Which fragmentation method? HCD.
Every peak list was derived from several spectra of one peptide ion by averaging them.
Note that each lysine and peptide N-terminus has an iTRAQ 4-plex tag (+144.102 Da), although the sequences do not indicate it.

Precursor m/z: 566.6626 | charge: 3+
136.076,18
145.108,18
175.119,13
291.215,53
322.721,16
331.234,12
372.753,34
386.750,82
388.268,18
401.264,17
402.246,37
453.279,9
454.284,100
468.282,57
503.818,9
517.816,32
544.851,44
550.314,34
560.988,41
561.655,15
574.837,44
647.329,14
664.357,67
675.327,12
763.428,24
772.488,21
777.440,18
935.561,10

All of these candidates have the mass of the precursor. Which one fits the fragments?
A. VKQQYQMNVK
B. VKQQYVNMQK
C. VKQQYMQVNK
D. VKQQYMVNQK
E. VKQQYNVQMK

It's B: VKQQYVNMQK. Matched b and y fragment ions: 7 for A, 11 for B, 7 for C, 7 for D and 9 for E.

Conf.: near certain, 99%
Peak assignments: 291.215 [y(1)], 550.314 [y(3)], 664.357 [y(4)], 763.428 [y(5)], 322.721 [b(3)²⁺], 772.488 [b(4)], 386.750 [b(4)²⁺], 935.561 [b(5)], 468.282 [b(5)²⁺], 517.816 [b(6)²⁺], 574.837 [b(7)²⁺], 401.264 [y(2)-H2O], 402.246 [y(2)-NH3], 647.329 [y(4)-NH3], 560.988 [precursor-NH3³⁺], 136.076 [imm. Y], 145.108 [whole tag]